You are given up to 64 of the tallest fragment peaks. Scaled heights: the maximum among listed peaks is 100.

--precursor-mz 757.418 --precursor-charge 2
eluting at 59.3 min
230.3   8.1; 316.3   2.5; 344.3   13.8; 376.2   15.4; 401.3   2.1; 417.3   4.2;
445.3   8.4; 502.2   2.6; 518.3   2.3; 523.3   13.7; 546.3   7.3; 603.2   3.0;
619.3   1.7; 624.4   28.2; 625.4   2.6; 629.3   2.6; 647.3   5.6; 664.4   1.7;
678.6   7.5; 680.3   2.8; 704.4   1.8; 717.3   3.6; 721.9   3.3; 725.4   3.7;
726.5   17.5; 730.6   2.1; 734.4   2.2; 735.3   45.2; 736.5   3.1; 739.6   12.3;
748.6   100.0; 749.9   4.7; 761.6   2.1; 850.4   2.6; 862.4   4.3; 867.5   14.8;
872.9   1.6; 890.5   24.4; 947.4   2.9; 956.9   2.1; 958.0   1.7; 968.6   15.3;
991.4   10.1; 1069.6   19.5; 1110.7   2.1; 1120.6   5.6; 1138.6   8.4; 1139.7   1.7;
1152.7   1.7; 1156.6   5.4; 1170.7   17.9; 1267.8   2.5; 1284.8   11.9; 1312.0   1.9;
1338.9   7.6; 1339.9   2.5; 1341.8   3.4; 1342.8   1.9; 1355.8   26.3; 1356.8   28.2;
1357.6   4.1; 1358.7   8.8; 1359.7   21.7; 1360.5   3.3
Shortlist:
- [TMT6plex]-NTTTNETFK[TMT6plex] | 99%
Elemental formula: C60[13C]8H110N14[15N]2O22
Theoretical neutral mass: 1512.8190 Da
Bond coverage: 7 of 8
Source protein: Palmitoyltransferase (PAPYR_3631, A0ABQ8UM32)
Order not fixed by the main ion series: N5-E6
Labelled peaks: 316.3 is a1, 344.3 is b1, 376.2 is y1, 417.3 is a2, 445.3 is b2, 518.3 is a3, 523.3 is y2, 546.3 is b3, 624.4 is y3, 625.4 is y3 13C, 629.3 is b4-H2O, 647.3 is b4, 735.3 is y4-H2O, 748.6 is parent-H2O²⁺, 850.4 is y5-NH3, 862.4 is a6, 867.5 is y5, 890.5 is b6, 968.6 is y6, 991.4 is b7, 1069.6 is y7, 1120.6 is b8-H2O, 1138.6 is b8, 1139.7 is b8 13C, 1152.7 is y8-H2O, 1170.7 is y8

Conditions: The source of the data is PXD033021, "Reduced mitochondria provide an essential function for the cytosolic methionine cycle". The material is from Paratrimastix pyriformis. The sample: material: cells; tmt channels: differential centrifugation subcellular fractions (LOPIT). The protease used was trypsin. Acquired on Orbitrap Fusion with CID. Fragment m/z values are accurate only to about 0.5.